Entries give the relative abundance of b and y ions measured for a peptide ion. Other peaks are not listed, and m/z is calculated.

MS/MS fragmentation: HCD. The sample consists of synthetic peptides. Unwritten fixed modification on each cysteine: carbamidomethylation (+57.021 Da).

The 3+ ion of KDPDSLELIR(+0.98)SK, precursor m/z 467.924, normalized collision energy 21
147.113[20] "y1"
234.145[210] "y2"
244.129[40] "b2"
252.661[90] "y4++"
309.203[350] "y5++"
328.666[120] "b6++"
373.724[70] "y6++"
391.230[400] "y3"
393.187[300] "b7++"
430.266[20] "y7++"
449.729[160] "b8++"
456.209[60] "b4"
504.314[850] "y4"
543.241[1000] "b5"
579.822[20] "y10++"
617.398[950] "y5"
637.335[20] "y11++"
656.325[810] "b6"
746.441[620] "y6"
785.368[900] "b7"
898.452[230] "b8"
1011.536[10] "b9"

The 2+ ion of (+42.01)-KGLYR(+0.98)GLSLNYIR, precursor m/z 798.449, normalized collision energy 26
171.113[40] "b1"
175.119[120] "y1"
228.134[40] "b2"
341.218[170] "b3"
451.266[20] "y3"
504.282[160] "b4"
565.309[30] "y4"
628.343[30] "y10++"
661.367[40] "b5"
678.393[80] "y5"
765.425[280] "y6"
878.509[80] "y7"
935.531[1000] "y8"
1092.616[210] "y9"
1255.679[210] "y10"
1425.785[90] "y12"

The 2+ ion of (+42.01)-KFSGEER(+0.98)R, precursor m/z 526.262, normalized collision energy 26
171.113[670] "b1"
175.119[210] "y1"
318.181[330] "b2"
332.204[120] "y2"
405.213[120] "b3"
441.209[200] "y7++"
461.247[70] "y3"
462.235[20] "b4"
590.289[70] "y4"
591.277[30] "b5"
647.311[320] "y5"
720.320[60] "b6"
734.343[700] "y6"
881.411[1000] "y7"

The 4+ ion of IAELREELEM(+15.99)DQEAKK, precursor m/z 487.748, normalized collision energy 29
147.113[60] "y1"
185.128[120] "b2"
275.208[30] "y2"
302.177[30] "y5++"
314.171[10] "b3"
346.245[50] "y3"
359.690[10] "y6++"
421.224[20] "b7++"
433.208[80] "y7++"
475.287[60] "y4"
497.729[30] "y8++"
542.288[10] "b9++"
545.607[120] "y13+++"
554.271[30] "y9++"
588.621[420] "y14+++"
603.346[50] "y5"
612.300[1000] "y15+++"
718.373[110] "y6"
761.364[10] "y12++"
817.906[60] "y13++"
841.441[110] "b7"
865.408[70] "y7"
882.428[20] "y14++"
994.451[30] "y8"
1083.568[10] "b9"

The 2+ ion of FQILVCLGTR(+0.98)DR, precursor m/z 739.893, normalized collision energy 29
175.119[30] "y1"
276.134[1000] "b2"
389.218[440] "b3"
502.302[110] "b4"
548.279[40] "y4"
605.300[260] "y5"
718.384[170] "y6"
878.415[590] "y7"
977.483[470] "y8"
1090.567[490] "y9"
1203.651[380] "y10"

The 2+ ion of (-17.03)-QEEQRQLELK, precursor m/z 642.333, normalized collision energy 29
147.113[280] "y1"
260.197[450] "y2"
389.239[50] "y3"
391.675[40] "b6++"
448.217[30] "b7++"
457.775[150] "y7++"
512.738[40] "b8++"
782.343[110] "b6"
895.427[170] "b7"
1024.469[1000] "b8"
1137.553[350] "b9"

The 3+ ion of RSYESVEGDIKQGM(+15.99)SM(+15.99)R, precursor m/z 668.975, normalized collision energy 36
175.119[50] "y1"
205.097[10] "y3++"
244.140[10] "b2"
322.154[20] "y2"
361.677[10] "b6++"
407.204[20] "b3"
409.186[30] "y3"
426.198[20] "b7++"
435.202[100] "y7++"
491.744[70] "y8++"
536.246[90] "b4"
556.222[20] "y4"
577.768[20] "y10++"
623.278[160] "b5"
642.290[60] "y11++"
696.841[80] "b12++"
722.347[180] "b6"
725.352[10] "b13++"
851.389[120] "b7"
869.397[50] "y7"
908.411[50] "b8"
1023.438[1000] "b9"
1136.522[140] "b10"
1154.529[20] "y10"
1264.617[40] "b11"

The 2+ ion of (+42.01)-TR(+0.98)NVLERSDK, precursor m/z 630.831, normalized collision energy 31
147.113[300] "y1"
262.140[50] "y2"
301.151[60] "b2"
349.172[70] "y3"
415.194[200] "b3"
423.738[40] "y7++"
480.759[420] "y8++"
505.273[220] "y4"
514.262[200] "b4"
559.302[230] "y9++"
634.315[410] "y5"
747.400[1000] "y6"
846.468[440] "y7"
960.511[820] "y8"
999.522[30] "b8"
1114.549[190] "b9"